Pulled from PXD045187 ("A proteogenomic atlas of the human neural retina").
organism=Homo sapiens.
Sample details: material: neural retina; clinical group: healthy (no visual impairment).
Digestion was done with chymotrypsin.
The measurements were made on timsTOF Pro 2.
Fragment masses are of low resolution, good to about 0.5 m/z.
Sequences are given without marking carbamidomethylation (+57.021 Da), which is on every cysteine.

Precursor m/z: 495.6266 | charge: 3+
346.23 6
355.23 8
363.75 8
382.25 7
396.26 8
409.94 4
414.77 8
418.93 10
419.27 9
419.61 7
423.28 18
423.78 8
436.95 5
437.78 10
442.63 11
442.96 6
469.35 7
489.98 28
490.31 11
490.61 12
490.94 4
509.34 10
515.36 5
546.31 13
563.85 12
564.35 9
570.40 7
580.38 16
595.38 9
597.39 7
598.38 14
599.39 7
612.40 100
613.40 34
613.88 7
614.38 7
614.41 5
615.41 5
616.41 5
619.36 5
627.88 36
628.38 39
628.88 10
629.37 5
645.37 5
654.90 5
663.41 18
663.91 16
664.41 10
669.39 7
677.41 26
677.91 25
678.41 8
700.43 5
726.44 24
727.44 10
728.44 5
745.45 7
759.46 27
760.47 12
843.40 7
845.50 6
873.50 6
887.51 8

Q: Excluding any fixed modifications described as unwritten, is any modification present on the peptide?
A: No modifications to list.

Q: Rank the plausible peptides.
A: RKLAEQFPRQVL, almost certain

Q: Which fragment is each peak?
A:
363.75 → b6²⁺
469.35 → b4
489.98 → precursor-H2O³⁺
515.36 → y4
563.85 → b9²⁺
580.38 → b5-H2O
595.38 → y5-NH3
598.38 → b5
599.39 → b5 iso1
612.40 → y5
613.40 → y5 iso1
627.88 → b10²⁺
677.41 → b11²⁺
726.44 → b6
727.44 → b6 iso1
759.46 → y6
760.47 → y6 iso1
873.50 → b7
887.51 → y7

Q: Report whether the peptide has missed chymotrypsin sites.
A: Cleavage was missed after L3, for a total of 1.